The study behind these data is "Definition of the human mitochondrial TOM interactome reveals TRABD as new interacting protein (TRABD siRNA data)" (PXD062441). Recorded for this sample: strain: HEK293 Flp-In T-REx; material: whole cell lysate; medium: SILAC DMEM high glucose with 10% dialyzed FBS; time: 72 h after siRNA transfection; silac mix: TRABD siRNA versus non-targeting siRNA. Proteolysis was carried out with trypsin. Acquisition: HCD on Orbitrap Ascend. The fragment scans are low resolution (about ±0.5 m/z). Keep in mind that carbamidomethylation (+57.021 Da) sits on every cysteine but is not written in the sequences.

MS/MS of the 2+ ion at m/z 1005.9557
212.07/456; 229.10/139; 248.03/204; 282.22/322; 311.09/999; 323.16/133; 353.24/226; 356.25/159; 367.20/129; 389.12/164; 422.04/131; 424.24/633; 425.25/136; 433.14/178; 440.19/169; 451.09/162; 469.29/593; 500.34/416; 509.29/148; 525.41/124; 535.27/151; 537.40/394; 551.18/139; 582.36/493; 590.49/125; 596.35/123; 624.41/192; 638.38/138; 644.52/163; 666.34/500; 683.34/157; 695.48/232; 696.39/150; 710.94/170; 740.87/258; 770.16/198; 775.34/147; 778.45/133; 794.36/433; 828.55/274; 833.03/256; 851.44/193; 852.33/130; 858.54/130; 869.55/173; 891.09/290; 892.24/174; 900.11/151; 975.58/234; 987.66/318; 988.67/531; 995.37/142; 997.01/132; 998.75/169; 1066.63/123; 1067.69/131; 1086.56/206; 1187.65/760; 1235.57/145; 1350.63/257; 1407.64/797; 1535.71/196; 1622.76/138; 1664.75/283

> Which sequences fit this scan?
LDCSQGYTEENTIFAPR(+10), secure

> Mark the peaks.
229.10 [b_2], 282.22 [y_2], 353.24 [y_3], 389.12 [b_3], 500.34 [y_4], 596.35 [y_5-NH3], 695.48 [y_12-H2O++], 828.55 [y_7], 997.01 [p-H2O++], 1086.56 [y_9], 1187.65 [y_10], 1350.63 [y_11], 1407.64 [y_12], 1535.71 [y_13], 1622.76 [y_14]

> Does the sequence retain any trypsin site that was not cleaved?
There are none.

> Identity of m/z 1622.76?
You are looking at y_14 at m/z 1622.76, which corresponds to the last 14 residues (SQGYTEENTIFAPR), charge 1+.

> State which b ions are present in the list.
b2 and b3.